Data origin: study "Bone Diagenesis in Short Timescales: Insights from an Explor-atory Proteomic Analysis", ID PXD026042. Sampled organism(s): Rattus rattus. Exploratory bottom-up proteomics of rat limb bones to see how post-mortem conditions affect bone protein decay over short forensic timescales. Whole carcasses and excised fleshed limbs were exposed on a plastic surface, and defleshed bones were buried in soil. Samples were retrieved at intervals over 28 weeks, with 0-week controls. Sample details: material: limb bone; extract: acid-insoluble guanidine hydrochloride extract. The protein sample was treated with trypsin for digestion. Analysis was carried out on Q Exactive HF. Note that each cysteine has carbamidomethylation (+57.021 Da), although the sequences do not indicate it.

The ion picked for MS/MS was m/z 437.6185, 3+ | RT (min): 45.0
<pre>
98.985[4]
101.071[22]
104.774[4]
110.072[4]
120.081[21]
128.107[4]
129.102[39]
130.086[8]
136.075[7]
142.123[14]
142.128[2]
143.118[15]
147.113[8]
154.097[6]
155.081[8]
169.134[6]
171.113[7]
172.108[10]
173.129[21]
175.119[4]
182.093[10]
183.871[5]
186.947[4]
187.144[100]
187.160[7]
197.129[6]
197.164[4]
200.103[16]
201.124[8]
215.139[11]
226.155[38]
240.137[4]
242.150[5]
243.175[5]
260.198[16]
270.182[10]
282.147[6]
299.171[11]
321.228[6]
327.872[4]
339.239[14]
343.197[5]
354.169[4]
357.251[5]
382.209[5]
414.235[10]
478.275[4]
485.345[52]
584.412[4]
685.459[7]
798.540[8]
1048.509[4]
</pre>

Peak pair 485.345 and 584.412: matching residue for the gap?
With a residue mass of 99.068, valine (V) matches the gap of 99.067.

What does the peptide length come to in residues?
12 amino acid residues.

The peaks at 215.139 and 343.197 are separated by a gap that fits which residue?
The residue mass of glutamine (Q) is 128.059, which matches the gap of 128.058.

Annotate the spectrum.
m/z 101.07: Imm-Q
m/z 129.10: y1-H2O
m/z 130.09: y1-NH3
m/z 147.11: y1
m/z 187.14: a2
m/z 197.13: b2-H2O
m/z 215.14: b2
m/z 243.18: y4++
m/z 260.20: y2
m/z 299.17: int. QAV
m/z 339.24: int. PKL
m/z 343.20: b3
m/z 414.24: b4
m/z 485.35: y4
m/z 584.41: y5
m/z 685.46: y6
m/z 798.54: y7

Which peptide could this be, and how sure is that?
#1 TIQAVLTVPKLK, 99%

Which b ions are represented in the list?
b2, b3 and b4.

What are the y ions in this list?
y1, y2, y4, y5, y6 and y7.